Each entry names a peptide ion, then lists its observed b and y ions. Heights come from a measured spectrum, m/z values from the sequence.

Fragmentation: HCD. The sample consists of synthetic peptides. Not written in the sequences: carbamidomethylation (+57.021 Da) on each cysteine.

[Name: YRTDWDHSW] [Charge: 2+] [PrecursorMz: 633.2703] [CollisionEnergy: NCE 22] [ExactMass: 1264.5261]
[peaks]
205.097: 7 "y(1)"
292.129: 26 "y(2)"
320.172: 2 "b(2)"
429.188: 9 "y(3)"
487.709: 47 "b(7)++"
531.225: 100 "b(8)++"
536.246: 18 "b(4)"
544.215: 4 "y(4)"
722.326: 4 "b(5)"
730.294: 10 "y(5)"
837.353: 27 "b(6)"
946.369: 3 "y(7)"
974.411: 31 "b(7)"
1061.443: 3 "b(8)"

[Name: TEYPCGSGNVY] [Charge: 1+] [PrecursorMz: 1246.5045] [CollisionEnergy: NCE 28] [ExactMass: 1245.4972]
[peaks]
231.098: 3 "b(2)"
394.161: 5 "b(3)"
596.267: 3 "y(6)"
708.266: 4 "b(6)"
756.298: 4 "y(7)"
795.298: 6 "b(7)"
852.319: 3 "b(8)"
853.351: 100 "y(8)"
966.362: 9 "b(9)"
1016.414: 33 "y(9)"
1065.431: 21 "b(10)"

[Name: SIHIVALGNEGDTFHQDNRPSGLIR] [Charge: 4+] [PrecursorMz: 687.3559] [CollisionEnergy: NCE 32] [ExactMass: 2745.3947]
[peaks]
175.119: 15 "y(1)"
201.123: 3 "b(2)"
338.182: 100 "b(3)"
431.565: 11 "y(11)+++"
451.266: 43 "b(4)"
453.264: 2 "b(9)++"
456.772: 80 "y(8)++"
480.588: 6 "y(12)+++"
514.271: 16 "y(13)+++"
514.286: 16 "y(9)++"
550.335: 23 "b(5)"
552.613: 4 "y(14)+++"
571.620: 13 "y(15)+++"
578.315: 23 "y(10)++"
614.634: 6 "y(16)+++"
621.372: 29 "b(6)"
642.393: 13 "y(6)"
646.845: 44 "y(11)++"
650.310: 2 "b(18)+++"
652.649: 10 "y(17)+++"
671.656: 27 "y(18)+++"
702.344: 1 "b(19)+++"
709.351: 27 "y(19)+++"
720.379: 26 "y(12)++"
733.030: 16 "y(20)+++"
734.456: 10 "b(7)"
766.052: 14 "y(21)+++"
770.903: 41 "y(13)++"
791.477: 8 "b(8)"
796.397: 1 "b(15)++"
803.747: 4 "y(22)+++"
820.407: 3 "b(23)+++"
828.416: 22 "y(14)++"
849.433: 5 "y(23)+++"
856.927: 78 "y(15)++"
905.520: 7 "b(9)"
912.537: 6 "y(8)"
917.940: 4 "b(17)++"
921.448: 29 "y(16)++"
978.470: 15 "y(17)++"
1006.980: 50 "y(18)++"
1034.563: 1 "b(10)"
1063.522: 14 "y(19)++"
1099.041: 14 "y(20)++"
1148.575: 6 "y(21)++"
1206.611: 2 "b(12)"

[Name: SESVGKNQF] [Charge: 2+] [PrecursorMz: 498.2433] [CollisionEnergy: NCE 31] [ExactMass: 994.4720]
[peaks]
166.086: 23 "y(1)"
217.082: 99 "b(2)"
304.114: 29 "b(3)"
408.188: 17 "y(3)"
536.283: 14 "y(4)"
593.304: 100 "y(5)"
692.373: 16 "y(6)"
779.405: 61 "y(7)"
830.400: 11 "b(8)"

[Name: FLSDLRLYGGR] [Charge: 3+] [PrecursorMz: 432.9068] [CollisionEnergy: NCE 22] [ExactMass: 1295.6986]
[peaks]
175.119: 1 "y(1)"
261.160: 7 "b(2)"
289.162: 1 "y(3)"
348.192: 1 "b(3)"
361.209: 1 "y(6)++"
366.706: 1 "b(6)++"
417.751: 22 "y(7)++"
423.248: 1 "b(7)++"
452.225: 1 "y(4)"
463.219: 1 "b(4)"
475.264: 3 "y(8)++"
518.780: 100 "y(9)++"
565.309: 1 "y(5)"
575.322: 22 "y(10)++"

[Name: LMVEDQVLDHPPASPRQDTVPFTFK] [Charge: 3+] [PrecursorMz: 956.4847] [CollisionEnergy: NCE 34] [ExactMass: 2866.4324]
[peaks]
147.113: 16 "y(1)"
245.132: 33 "b(2)"
294.181: 16 "y(2)"
344.200: 6 "b(3)"
395.229: 11 "y(3)"
588.270: 4 "b(5)"
639.350: 24 "y(5)"
716.328: 6 "b(6)"
795.917: 6 "y(14)++"
815.397: 6 "b(7)"
815.401: 6 "b(15)++"
844.444: 30 "y(15)++"
893.451: 4 "b(16)++"
912.973: 7 "y(16)++"
957.481: 100 "b(17)++"
1027.029: 5 "y(18)++"
1043.508: 4 "b(9)"
1076.563: 4 "y(19)++"
1180.567: 6 "b(10)"
1590.828: 5 "y(14)"
1687.880: 5 "y(15)"

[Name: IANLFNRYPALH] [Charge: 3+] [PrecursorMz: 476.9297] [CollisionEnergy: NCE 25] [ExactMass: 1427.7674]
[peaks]
156.077: 26 "y(1)"
185.128: 19 "b(2)"
269.161: 4 "y(2)"
299.171: 8 "b(3)"
340.198: 1 "y(3)"
378.711: 1 "y(6)++"
412.255: 1 "b(4)"
415.238: 1 "b(7)++"
435.733: 3 "y(7)++"
437.251: 5 "y(4)"
509.267: 24 "y(8)++"
545.296: 1 "b(9)++"
565.809: 14 "y(9)++"
580.814: 1 "b(10)++"
600.314: 2 "y(5)"
622.830: 100 "y(10)++"
658.349: 80 "y(11)++"
756.415: 1 "y(6)"
870.458: 2 "y(7)"
1017.526: 3 "y(8)"
1089.584: 10 "b(9)"
1160.621: 6 "b(10)"

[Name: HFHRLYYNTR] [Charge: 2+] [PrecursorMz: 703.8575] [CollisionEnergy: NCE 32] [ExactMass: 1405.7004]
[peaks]
175.119: 84 "y(1)"
285.135: 100 "b(2)"
553.273: 29 "y(4)"
561.794: 38 "y(8)++"
578.295: 15 "b(4)"
635.328: 20 "y(9)++"
691.379: 14 "b(5)"
716.336: 23 "y(5)"
829.420: 48 "y(6)"
1131.548: 13 "b(8)"
1232.596: 21 "b(9)"

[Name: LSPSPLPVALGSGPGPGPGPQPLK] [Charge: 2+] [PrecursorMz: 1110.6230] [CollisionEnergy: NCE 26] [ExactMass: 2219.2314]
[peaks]
147.113: 2 "y(1)"
201.123: 1 "b(2)"
298.176: 2 "b(3)"
357.250: 10 "y(3)"
385.208: 5 "b(4)"
482.261: 6 "b(5)"
582.361: 3 "y(5)"
595.345: 18 "b(6)"
639.382: 1 "y(6)"
679.875: 1 "y(15)++"
692.398: 1 "b(7)"
715.394: 1 "y(16)++"
736.435: 6 "y(7)"
791.466: 9 "b(8)"
793.457: 2 "y(8)"
813.454: 34 "y(18)++"
862.503: 7 "b(9)"
869.996: 1 "y(19)++"
890.509: 7 "y(9)"
918.523: 32 "y(20)++"
947.531: 2 "y(10)"
962.039: 2 "y(21)++"
975.587: 12 "b(10)"
1010.565: 100 "y(22)++"
1032.609: 3 "b(11)"
1044.584: 17 "y(11)"
1054.081: 9 "y(23)++"
1101.605: 31 "y(12)"
1119.641: 3 "b(12)"
1176.662: 4 "b(13)"
1188.637: 10 "y(13)"
1245.659: 37 "y(14)"
1330.737: 1 "b(15)"
1358.743: 16 "y(15)"
1429.780: 19 "y(16)"
1484.811: 1 "b(17)"
1528.848: 2 "y(17)"
1625.901: 43 "y(18)"
1638.885: 1 "b(19)"
1738.985: 2 "y(19)"
1836.038: 6 "y(20)"
1863.996: 1 "b(21)"
1923.070: 1 "y(21)"

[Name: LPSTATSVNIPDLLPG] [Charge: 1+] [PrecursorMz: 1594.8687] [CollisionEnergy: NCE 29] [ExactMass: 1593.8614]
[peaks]
470.261: 3 "b(5)"
571.309: 8 "b(6)"
611.340: 12 "y(6)"
658.341: 4 "b(7)"
724.424: 5 "y(7)"
757.409: 12 "b(8)"
871.452: 69 "b(9)"
984.536: 100 "b(10)"
1081.589: 2 "b(11)"
1196.616: 12 "b(12)"
1309.700: 25 "b(13)"
1422.784: 36 "b(14)"

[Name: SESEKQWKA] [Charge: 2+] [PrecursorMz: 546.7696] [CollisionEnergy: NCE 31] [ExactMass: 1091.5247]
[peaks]
217.082: 100 "b(2)"
218.150: 34 "y(2)"
304.114: 14 "b(3)"
330.695: 2 "y(5)++"
404.229: 15 "y(3)"
433.157: 5 "b(4)"
438.732: 44 "y(7)++"
502.246: 9 "b(8)++"
503.254: 11 "y(8)++"
532.288: 12 "y(4)"
561.251: 8 "b(5)"
660.383: 23 "y(5)"
689.310: 37 "b(6)"
789.425: 18 "y(6)"
875.389: 39 "b(7)"
876.457: 81 "y(7)"
1005.500: 2 "y(8)"

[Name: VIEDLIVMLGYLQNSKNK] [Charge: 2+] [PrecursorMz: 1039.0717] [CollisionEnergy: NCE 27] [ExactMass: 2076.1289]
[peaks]
147.113: 3 "y(1)"
213.160: 9 "b(2)"
261.156: 18 "y(2)"
342.202: 4 "b(3)"
389.251: 4 "y(3)"
457.229: 12 "b(4)"
476.283: 12 "y(4)"
570.313: 47 "b(5)"
590.326: 12 "y(5)"
683.397: 51 "b(6)"
718.384: 15 "y(6)"
782.466: 38 "b(7)"
810.961: 10 "y(14)++"
868.474: 11 "y(15)++"
913.506: 33 "b(8)"
932.995: 23 "y(16)++"
994.532: 28 "y(8)"
1026.590: 22 "b(9)"
1051.553: 100 "y(9)"
1083.612: 9 "b(10)"
1164.637: 38 "y(10)"
1246.675: 5 "b(11)"
1295.678: 49 "y(11)"
1394.746: 47 "y(12)"
1507.830: 14 "y(13)"